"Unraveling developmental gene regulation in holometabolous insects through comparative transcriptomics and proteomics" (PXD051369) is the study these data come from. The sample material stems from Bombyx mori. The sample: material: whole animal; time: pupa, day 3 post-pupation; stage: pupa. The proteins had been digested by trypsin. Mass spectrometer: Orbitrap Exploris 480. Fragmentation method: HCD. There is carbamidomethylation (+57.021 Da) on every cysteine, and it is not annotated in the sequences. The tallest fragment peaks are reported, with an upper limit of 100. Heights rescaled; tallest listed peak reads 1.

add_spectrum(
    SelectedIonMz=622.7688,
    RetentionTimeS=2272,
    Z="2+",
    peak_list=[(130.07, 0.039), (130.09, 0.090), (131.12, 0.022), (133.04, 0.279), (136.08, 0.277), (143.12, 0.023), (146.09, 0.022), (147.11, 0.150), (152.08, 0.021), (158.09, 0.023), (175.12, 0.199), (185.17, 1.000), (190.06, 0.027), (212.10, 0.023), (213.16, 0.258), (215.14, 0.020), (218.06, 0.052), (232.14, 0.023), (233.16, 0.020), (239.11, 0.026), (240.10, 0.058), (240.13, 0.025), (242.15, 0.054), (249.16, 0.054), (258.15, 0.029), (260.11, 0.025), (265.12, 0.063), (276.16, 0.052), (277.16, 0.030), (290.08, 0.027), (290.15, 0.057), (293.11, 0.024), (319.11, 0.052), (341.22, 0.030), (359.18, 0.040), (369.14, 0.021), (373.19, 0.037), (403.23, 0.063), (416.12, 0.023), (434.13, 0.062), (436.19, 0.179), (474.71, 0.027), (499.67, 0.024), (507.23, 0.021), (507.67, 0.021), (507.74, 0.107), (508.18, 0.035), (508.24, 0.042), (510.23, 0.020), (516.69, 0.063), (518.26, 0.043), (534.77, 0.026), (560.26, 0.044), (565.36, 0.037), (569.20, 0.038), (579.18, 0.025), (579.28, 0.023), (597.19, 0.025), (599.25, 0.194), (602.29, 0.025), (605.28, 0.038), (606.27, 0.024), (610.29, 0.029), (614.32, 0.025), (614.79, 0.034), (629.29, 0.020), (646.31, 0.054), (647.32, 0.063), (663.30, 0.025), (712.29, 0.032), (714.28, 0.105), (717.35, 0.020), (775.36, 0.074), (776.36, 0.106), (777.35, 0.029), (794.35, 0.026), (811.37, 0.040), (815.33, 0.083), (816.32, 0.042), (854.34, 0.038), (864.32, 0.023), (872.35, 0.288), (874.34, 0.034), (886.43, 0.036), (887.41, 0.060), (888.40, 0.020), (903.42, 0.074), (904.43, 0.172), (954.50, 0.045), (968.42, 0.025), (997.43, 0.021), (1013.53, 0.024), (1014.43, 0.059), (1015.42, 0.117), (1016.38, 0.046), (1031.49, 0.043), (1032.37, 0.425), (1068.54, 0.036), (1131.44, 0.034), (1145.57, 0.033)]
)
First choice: LVCGTDYCEK (secure)
Mass error: +1.4 ppm; Explained intensity: 55%; Neutral mass: 1243.523 Da
Peaks accounted for:
- y1-NH3, 130.09
- Imm-C(cam), 133.04
- Imm-Y, 136.08
- y1, 147.11
- a2, 185.17
- int. CG-CO, 190.06
- b2, 213.16
- int. CG, 218.06
- y2-H2O, 258.15
- int. VC, 260.11
- y2, 276.16
- int. CE, 290.08
- int. CGT, 319.11
- b3, 373.19
- int. CGTD, 434.13
- y3, 436.19
- y8-NH3++, 508.18
- y8++, 516.69
- y4, 599.25
- y5, 714.28
- y6, 815.33
- y7-H2O, 854.34
- y7, 872.35
- y8, 1032.37
- y9, 1131.44